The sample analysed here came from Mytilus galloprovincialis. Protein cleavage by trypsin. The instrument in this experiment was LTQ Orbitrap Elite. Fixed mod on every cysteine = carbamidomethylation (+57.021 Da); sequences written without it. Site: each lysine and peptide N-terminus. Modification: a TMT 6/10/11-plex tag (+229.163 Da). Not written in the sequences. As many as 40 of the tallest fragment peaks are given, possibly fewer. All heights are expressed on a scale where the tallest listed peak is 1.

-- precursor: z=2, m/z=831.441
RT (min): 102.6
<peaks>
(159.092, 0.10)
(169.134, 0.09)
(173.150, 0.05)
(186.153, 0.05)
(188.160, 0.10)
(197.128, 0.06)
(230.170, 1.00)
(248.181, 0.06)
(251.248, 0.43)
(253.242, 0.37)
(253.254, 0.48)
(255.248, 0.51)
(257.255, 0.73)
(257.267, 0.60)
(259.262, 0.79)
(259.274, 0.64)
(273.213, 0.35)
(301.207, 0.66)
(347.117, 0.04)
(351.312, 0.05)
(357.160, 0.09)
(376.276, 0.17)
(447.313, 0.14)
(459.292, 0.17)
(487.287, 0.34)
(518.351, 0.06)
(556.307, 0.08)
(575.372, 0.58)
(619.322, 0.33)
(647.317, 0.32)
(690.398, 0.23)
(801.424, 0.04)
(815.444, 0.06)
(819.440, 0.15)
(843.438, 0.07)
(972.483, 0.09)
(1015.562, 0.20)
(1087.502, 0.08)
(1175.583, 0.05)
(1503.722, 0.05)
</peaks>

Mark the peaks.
{"376.28": "y1 +K", "447.31": "y2 +A", "518.35": "y3 +A", "575.37": "y4 +G", "690.40": "y5 +N(deam)", "819.44": "y6 +E", "1015.56": "y8 +PV", "1175.58": "y9 +C", "301.21": "b1 +A", "487.29": "b2 +W", "647.32": "b3 +C", "843.44": "b5 +PV", "972.48": "b6 +E", "1087.50": "b7 +N(deam)", "801.42": "y6-H2O", "273.21": "a1", "459.29": "a2", "619.32": "a3", "815.44": "a5", "357.16": "CPV internal", "159.09": "imm(W)", "230.17": "intact tag"}

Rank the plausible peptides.
AWCPVEN(deam)GAAK
Match probability: 0.99

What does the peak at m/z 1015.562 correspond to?
Ion: y8. m/z: 1015.562. Corresponds to the last 8 residues (PVENGAAK), charge 1+.

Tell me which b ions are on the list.
b1, b2, b3, b5, b6 and b7.

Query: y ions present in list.
y1, y2, y3, y4, y5, y6, y8 and y9.